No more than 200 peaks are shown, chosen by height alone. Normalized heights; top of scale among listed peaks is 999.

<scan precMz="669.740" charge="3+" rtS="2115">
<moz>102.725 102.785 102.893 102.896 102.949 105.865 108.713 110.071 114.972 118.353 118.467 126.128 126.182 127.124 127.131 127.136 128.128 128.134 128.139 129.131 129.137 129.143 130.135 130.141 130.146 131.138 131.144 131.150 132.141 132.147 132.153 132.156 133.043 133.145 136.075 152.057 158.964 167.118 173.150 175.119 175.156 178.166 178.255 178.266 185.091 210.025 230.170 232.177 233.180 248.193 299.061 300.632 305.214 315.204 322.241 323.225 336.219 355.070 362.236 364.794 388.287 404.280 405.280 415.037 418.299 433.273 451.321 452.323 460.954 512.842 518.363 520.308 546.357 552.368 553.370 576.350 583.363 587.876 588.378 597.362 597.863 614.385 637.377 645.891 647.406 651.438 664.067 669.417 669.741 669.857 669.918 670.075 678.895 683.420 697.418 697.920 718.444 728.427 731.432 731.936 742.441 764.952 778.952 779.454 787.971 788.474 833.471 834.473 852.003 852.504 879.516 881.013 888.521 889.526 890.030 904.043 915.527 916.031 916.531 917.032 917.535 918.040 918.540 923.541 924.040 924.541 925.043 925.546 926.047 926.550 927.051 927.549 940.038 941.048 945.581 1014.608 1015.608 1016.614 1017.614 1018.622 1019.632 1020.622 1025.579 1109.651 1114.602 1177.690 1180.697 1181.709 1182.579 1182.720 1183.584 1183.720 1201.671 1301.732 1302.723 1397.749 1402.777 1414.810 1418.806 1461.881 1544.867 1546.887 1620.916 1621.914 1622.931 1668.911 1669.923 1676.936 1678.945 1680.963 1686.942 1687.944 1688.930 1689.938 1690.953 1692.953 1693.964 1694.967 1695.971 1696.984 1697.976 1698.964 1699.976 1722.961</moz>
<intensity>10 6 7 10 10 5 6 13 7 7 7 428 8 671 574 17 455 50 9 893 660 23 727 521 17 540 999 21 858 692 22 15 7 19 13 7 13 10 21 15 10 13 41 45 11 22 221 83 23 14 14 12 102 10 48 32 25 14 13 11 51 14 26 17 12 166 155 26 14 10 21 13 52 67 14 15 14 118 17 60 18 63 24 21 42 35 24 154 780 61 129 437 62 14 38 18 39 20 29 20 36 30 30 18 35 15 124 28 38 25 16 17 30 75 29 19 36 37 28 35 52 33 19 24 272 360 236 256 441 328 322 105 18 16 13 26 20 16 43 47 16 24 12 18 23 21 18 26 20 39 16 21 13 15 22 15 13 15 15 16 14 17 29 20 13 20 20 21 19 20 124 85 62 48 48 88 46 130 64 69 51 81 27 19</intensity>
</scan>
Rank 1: [+304.2071]-QITADK[+304.2071]QYK[+304.2071]
Confidence: 99%
Also possible: none
Modified residues: a TMTpro tag on the N-terminus, a TMTpro tag on K6 and a TMTpro tag on K9
Molecular formula: C72[13C]21H154N16[15N]6O25
Calculated monoisotopic mass: 2006.1982 Da
Explained intensity: 63%
Backbone bonds with an ion: 8 of 8
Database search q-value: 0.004
Fragment ions: [(126.128, "tag reporter"), (127.124, "tag reporter"), (127.131, "tag reporter"), (127.136, "tag reporter"), (128.128, "tag reporter"), (128.134, "tag reporter"), (128.139, "tag reporter"), (129.131, "tag reporter"), (129.137, "tag reporter"), (129.143, "tag reporter"), (130.135, "tag reporter"), (130.141, "tag reporter"), (130.146, "tag reporter"), (131.138, "tag reporter"), (131.144, "tag reporter"), (131.150, "tag reporter"), (132.141, "tag reporter"), (132.147, "tag reporter"), (132.153, "tag reporter"), (133.145, "tag reporter"), (136.075, "immonium Y"), (305.214, "cleaved tag"), (405.280, "a1"), (433.273, "b1"), (451.321, "y1"), (452.323, "y1 isotope"), (518.363, "a2"), (546.357, "b2"), (587.876, "y4++"), (588.378, "y4++ isotope"), (597.362, "y2-NH3"), (614.385, "y2"), (647.406, "b3"), (664.067, "parent-NH3+++"), (669.741, "parent+++"), (670.075, "parent+++ isotope"), (697.418, "b7++"), (697.920, "b7++ isotope"), (718.444, "b4"), (731.432, "y7++"), (731.936, "y7++ isotope"), (742.441, "y3"), (778.952, "b8++"), (779.454, "b8++ isotope"), (787.971, "y8++"), (788.474, "y8++ isotope"), (833.471, "b5"), (834.473, "b5 isotope")]

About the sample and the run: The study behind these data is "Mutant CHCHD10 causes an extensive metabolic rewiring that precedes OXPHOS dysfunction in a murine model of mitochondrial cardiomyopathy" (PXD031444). The sample was sourced from Mus musculus. Experimental condition: material: heart. The protease here was trypsin. Measured on Orbitrap Fusion Lumos (HCD).